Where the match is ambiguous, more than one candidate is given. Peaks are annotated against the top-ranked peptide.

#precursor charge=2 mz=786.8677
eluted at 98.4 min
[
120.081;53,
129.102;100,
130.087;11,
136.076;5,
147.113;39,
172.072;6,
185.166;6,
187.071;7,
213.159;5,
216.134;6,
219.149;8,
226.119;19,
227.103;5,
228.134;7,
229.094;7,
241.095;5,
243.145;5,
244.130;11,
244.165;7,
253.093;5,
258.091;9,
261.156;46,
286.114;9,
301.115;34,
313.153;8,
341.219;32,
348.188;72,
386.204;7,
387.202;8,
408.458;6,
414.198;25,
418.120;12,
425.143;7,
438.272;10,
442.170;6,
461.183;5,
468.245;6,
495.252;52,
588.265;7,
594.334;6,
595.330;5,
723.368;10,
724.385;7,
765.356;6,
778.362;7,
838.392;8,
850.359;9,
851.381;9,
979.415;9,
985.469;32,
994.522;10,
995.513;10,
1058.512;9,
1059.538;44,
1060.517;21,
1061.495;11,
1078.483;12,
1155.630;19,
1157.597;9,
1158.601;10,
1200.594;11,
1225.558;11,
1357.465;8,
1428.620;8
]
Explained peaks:
y(1) +K: 147.113
y(2) +N: 261.156
y(3) +S: 348.188
y(4) +F: 495.252
y(5) +V: 594.334
y(6) +E: 723.368
y(7) +D: 838.392
y(8) +F: 985.469
y(10) +SK: 1200.594
b(3) +GGN: 229.094
b(4) +G: 286.114
b(7) +SSK: 588.265
b(9) +FD: 850.359
b(10) +E: 979.415
b(11) +V: 1078.483
b(12) +F: 1225.558
y(1)-H2O: 129.102
y(1)-NH3: 130.087
y(2)-H2O: 243.145
y(2)-NH3: 244.130
b(6)-H2O: 442.170
prec-NH3++: 778.362
int(GN): 172.072
int(SK): 216.134
F immonium: 120.081
Shortlist: {"GGNGSSKFDEVFSNK": "very high, 99%"}
Formula: C67H101N19O25
Monoisotopic mass: 1571.7216 Da
Mass error: -0.5 ppm
Source protein: Wings apart-like protein homolog (WAPL, Q7Z5K2)
Taxon: Homo sapiens
Measured neutral mass: 1571.721 Da
Residues whose order the peaks leave open: G1-N3, S6-K7

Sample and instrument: organism=Homo sapiens. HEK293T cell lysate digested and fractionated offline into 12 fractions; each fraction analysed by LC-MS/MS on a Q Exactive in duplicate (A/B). The digest was prepared with trypsin. Peptide fragmentation: HCD.